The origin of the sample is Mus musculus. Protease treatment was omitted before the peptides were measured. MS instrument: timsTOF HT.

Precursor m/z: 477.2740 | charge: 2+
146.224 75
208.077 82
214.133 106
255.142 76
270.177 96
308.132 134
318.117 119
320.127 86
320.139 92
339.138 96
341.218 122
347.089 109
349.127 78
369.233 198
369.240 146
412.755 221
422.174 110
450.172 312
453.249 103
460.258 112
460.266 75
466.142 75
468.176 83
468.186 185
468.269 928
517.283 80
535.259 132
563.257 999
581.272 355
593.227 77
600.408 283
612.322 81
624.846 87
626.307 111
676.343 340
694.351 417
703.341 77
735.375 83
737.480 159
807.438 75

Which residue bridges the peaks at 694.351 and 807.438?
The spacing of 113.087 matches leucine or isoleucine (L/I), whose residue mass is 113.084.

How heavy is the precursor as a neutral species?
Using (m/z − 1.00728) × 2, the mass is 952.533 Da.

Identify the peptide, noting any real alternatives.
ESHNIILK, probability 0.99

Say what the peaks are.
600.408  y5
737.480  y6
369.240  y6(2+)
412.755  y7(2+)
468.186  b4
581.272  b5
694.351  b6
807.438  b7
450.172  b4-18
563.257  b5-18
676.343  b6-18
468.269  prec-18(2+)
341.218  internal NII

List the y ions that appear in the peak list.
y5, y6 and y7.

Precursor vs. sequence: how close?
The error is -0.8 ppm relative to the theoretical m/z of 477.2744.

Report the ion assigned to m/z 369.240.
The annotation at m/z 369.240 is y6(2+), which stands for the last 6 residues (HNIILK), charge 2+.